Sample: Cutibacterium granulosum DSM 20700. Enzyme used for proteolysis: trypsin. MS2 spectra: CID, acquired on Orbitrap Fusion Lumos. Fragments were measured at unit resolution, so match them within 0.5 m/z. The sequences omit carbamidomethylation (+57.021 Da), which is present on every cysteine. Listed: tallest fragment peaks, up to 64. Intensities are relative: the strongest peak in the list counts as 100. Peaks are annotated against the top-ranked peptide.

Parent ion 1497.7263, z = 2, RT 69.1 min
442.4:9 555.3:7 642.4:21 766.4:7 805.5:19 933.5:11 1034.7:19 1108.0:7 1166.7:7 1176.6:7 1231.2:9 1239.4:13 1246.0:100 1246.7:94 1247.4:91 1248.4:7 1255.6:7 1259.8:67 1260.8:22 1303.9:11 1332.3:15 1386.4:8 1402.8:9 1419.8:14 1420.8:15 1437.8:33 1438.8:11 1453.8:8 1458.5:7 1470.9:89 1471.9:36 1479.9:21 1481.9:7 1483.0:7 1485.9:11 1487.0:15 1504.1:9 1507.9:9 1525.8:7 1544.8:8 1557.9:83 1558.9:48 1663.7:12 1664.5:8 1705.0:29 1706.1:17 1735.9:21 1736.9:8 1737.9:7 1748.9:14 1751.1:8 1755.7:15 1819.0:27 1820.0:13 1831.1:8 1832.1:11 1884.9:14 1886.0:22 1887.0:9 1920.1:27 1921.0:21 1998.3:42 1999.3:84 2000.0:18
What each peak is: 442.4 y4, 555.3 y5, 642.4 y6, 805.5 y7, 933.5 y8, 1034.7 y9, 1259.8 y11, 1470.9 y13, 1557.9 y14, 1705.0 y15, 1819.0 y16, 1920.1 y17, 1303.9 y23²⁺, 1332.3 y24²⁺, 1176.6 b11, 1437.8 b13, 1735.9 b16, 1453.8 y13-NH3, 1419.8 b13-H2O, 1420.8 b13-NH3, 1260.8 y11 M+1, 1438.8 b13 M+1, 1471.9 y13 M+1, 1558.9 y14 M+1, 1706.1 y15 M+1, 1736.9 b16 M+1, 1820.0 y16 M+1, 1921.0 y17 M+1
Shortlist: {"SEDGQTIACLTNFSPNPQTQYSIGLPR": "99%"}
Calculated mass: 2993.4189 Da
Mass error: +6.4 ppm
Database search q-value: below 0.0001
Observed mass: 2993.438 Da